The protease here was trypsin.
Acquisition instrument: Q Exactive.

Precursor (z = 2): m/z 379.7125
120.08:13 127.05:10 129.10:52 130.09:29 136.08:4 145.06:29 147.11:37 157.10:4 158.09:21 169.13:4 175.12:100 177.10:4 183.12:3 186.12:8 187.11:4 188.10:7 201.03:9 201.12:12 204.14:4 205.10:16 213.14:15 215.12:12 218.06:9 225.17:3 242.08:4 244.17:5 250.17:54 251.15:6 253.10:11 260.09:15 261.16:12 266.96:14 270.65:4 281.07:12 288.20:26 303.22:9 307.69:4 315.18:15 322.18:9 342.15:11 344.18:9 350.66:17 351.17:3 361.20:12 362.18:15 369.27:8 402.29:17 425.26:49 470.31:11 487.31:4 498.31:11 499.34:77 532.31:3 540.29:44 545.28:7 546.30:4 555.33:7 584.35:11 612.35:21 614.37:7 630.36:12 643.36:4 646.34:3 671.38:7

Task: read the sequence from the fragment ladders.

The uncharged mass of the precursor at m/z 379.7125 (2+) is 757.410 Da.

y series read C-terminus first; origin at water plus a proton (19.018):
y1 175.12: +156.10 = R
y2 303.22: +128.10 = K
y3 402.29: +99.07 = V
y4 499.34: +97.05 = P
y5 614.37: +115.03 = D
y6 671.38: +57.01 = G
Beyond the last y ion, up to the whole peptide (MH+): 87.04 = S

In the b series, reading runs from the N-terminus and begins at a proton (1.007):
b2 145.06: +144.05 = possibly G + S (order not shown)
b3 260.09: +115.03 = D

This spectrum was matched to SGDPVKR, which has a computed mass of 757.408 Da.

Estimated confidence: firm, 99%
Peak assignments: b2-H2O 127.05, b2 145.06, y1-NH3 158.09, y1 175.12, b3-H2O 242.08, y4²⁺ 250.17, b3 260.09, y2 303.22, y5²⁺ 307.69, y3 402.29, y4 499.34, y5 614.37, y6 671.38